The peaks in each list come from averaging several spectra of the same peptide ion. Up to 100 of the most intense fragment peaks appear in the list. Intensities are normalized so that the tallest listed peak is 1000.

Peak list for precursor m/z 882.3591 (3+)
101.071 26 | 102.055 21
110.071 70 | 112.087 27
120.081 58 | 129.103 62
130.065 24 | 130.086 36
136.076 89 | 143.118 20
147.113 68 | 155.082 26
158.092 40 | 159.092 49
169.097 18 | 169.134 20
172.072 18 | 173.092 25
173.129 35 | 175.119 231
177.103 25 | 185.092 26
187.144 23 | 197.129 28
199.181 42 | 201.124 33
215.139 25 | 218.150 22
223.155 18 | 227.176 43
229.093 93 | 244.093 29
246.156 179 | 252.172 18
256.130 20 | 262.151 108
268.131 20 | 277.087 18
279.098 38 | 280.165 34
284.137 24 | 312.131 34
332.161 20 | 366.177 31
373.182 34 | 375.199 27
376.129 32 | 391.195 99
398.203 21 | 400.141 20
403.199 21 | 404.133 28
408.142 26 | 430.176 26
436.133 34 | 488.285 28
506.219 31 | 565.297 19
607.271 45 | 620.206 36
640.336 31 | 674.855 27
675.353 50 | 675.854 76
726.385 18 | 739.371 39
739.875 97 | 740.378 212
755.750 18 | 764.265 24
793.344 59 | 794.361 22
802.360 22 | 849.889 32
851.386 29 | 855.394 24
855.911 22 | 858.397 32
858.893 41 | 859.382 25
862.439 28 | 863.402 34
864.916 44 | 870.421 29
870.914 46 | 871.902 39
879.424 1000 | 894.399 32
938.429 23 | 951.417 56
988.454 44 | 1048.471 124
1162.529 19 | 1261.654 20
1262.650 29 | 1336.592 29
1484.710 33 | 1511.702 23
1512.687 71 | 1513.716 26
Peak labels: {"175.119": "y1", "262.151": "y2", "391.195": "y3", "506.219": "y4", "607.271": "y5", "793.344": "y6", "894.399": "y7", "951.417": "y8", "1048.471": "y9", "1336.592": "y12", "229.093": "b3", "376.129": "b4", "158.092": "y1-NH3", "373.182": "y3-H2O", "312.131": "b4-CH4SO", "256.130": "int. PGT", "102.055": "immonium E", "112.087": "immonium R-NH3", "159.092": "immonium W", "794.361": "y6 isotope"}
Candidate peptides:
#1 GGNM[Oxidation]VDRDWM[Oxidation]DSSNPGTWTDESR (very likely)
#2 GGNM[Oxidation]VDRDW[Oxidation]MDSSNPGTWTDESR (long shot)
Localization is not certain.
Mods: oxidation on M4 and oxidation on M10
Chemical formula: C106H157N33O43S2
Matched intensity: 23%
Stretches of unproven order: G1-N3, V5-D11, S12-N14

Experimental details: Sampled organism(s): Escherichia coli. The spectra were recorded with HCD fragmentation.